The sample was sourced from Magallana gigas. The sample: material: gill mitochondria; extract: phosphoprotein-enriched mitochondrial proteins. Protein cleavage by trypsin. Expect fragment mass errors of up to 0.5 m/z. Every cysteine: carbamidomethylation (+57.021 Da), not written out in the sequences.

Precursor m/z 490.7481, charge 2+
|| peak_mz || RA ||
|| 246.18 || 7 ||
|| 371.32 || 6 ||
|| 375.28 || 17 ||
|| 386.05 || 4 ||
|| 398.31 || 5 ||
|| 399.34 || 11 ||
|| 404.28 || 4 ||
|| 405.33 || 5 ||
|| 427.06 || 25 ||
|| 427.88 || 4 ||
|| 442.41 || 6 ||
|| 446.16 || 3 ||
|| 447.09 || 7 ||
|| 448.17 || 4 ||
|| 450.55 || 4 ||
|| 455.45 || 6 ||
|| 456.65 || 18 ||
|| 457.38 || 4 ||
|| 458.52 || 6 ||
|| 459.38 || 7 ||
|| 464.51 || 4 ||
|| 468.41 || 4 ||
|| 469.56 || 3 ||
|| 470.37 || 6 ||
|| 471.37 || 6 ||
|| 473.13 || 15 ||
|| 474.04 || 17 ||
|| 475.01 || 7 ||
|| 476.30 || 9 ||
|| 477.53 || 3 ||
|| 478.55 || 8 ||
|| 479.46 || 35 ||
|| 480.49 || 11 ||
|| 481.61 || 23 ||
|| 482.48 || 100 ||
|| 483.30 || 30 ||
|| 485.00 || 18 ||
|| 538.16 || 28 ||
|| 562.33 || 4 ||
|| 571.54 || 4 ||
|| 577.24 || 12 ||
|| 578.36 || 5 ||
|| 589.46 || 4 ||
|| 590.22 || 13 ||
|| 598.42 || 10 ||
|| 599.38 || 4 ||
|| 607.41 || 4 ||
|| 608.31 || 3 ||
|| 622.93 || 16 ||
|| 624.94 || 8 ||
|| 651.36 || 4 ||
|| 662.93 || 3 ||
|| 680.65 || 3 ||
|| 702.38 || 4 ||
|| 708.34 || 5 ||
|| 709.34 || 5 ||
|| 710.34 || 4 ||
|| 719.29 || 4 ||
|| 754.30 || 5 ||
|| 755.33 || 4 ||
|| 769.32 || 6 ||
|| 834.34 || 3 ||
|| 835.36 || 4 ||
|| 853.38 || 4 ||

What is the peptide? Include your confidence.
AGGSMVM[+15.9949]LAK - confident

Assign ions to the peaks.
386.05 is b(5)-H2O; 404.28 is b(5); 427.06 is y(8) 2+; 481.61 is p-H2O 2+; 577.24 is y(5); 578.36 is y(5) isotope; 708.34 is y(6); 835.36 is y(8)-NH3

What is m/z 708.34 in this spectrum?
m/z: 708.34 | Ion: y(6) | Description: the last 6 residues (MVMLAK), charge 1+

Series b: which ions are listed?
b5.